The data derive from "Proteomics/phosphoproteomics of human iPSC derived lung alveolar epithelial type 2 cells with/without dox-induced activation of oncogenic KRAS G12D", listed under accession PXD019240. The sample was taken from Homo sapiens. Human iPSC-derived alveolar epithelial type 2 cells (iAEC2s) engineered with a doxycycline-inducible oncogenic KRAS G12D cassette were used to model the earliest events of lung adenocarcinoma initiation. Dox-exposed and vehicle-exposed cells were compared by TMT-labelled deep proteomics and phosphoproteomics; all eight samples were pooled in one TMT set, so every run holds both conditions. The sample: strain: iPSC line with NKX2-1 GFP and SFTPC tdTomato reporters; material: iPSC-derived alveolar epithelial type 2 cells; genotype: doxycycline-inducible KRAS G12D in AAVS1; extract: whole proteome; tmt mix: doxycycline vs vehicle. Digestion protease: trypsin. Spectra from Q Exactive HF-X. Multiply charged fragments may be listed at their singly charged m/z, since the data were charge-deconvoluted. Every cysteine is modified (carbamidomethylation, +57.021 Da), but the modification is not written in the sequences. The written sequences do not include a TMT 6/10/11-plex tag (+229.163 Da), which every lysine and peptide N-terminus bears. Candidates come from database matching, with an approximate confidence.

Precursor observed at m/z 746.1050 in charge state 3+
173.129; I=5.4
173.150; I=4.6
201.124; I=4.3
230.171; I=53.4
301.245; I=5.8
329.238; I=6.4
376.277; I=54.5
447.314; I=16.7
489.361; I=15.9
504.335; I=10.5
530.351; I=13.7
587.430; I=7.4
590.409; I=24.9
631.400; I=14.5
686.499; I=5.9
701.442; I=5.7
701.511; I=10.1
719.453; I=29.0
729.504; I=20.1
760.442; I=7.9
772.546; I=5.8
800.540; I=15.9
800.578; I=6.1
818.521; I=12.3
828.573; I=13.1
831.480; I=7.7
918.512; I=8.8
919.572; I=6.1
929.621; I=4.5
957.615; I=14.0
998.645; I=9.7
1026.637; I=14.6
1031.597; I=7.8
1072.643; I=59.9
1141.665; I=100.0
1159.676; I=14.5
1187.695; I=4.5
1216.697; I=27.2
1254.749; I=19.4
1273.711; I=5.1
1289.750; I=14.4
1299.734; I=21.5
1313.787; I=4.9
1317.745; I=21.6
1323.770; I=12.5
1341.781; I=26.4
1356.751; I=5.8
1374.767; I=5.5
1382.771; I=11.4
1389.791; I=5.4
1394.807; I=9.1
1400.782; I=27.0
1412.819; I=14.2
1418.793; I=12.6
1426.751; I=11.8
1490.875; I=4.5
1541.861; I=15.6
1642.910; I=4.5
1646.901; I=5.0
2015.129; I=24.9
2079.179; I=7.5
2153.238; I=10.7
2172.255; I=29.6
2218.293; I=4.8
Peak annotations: 1141.67 = b7-H2O, 1072.64 = b6, 376.28 = y1, 230.17 = whole tag, 719.45 = y4, 1216.70 = b8, 1400.78 = b10-H2O, 590.41 = y3, 1317.75 = b9, 1299.73 = b9-H2O, 729.50 = b3, 489.36 = y2, 1159.68 = b7, 1289.75 = a9, 957.62 = b5, 828.57 = b4, 1418.79 = b10, 818.52 = y5, 701.51 = a3, 587.43 = b1, 919.57 = y6, 800.58 = a4, 701.44 = y4-H2O, 173.13 = internal TV-CO, 1646.90 = b12, 929.62 = a5, 201.12 = internal TV
Proposed peptide: KAAVEDSGTTVETIK - almost certain, 99%
Mods: only the fixed ones
Formula: C89[13C]12H173N20[15N]3O32
Calculated monoisotopic mass: 2235.2931 Da
Precursor error: +0.0 ppm
Share of listed intensity explained: 60%
Backbone bonds with an ion: 13 of 14
Species: Homo sapiens
Neutral mass: 2235.293 Da